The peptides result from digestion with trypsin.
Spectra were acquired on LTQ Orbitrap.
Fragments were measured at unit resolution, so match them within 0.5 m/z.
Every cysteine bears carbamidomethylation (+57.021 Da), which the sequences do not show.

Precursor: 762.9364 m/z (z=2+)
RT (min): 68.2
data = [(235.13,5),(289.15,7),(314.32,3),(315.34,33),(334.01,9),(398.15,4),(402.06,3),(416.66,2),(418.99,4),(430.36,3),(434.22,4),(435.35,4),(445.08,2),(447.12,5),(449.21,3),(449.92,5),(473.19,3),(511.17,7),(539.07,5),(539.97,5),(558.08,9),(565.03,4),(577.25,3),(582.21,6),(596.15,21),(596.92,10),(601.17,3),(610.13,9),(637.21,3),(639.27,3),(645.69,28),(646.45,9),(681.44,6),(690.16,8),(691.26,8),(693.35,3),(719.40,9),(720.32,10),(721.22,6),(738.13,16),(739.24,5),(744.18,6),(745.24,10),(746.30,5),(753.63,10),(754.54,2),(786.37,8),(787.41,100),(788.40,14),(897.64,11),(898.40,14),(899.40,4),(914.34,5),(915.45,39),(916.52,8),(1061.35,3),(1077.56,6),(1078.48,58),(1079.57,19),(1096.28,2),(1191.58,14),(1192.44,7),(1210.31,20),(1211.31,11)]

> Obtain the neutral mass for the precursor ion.
The value is 1523.858 Da, the product of (m/z − 1.00728) and 2.

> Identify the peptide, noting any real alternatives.
YAVLYQPLFDK[Label:13C(6)]R[Label:13C(6)]
Probability: 99%
Also possible: none found

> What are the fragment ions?
y6 = 787.41, y8 = 1078.48, y7 = 915.45, y2 = 315.34, y10^2 = 645.69, y9^2 = 596.15, y8+i = 1079.57, b6 = 738.13, y9 = 1191.58, y7-NH3 = 898.40, y6+i = 788.40, b6-H2O = 720.32, p-H2O^2 = 753.63, b3 = 334.01, b5 = 610.13, y7+i = 916.52, a5 = 582.21, y11^2 = 681.44, b9-H2O = 1077.56, b4 = 447.12, b2 = 235.13, b6+i = 739.24, y7-NH3+i = 899.40, y4 = 577.25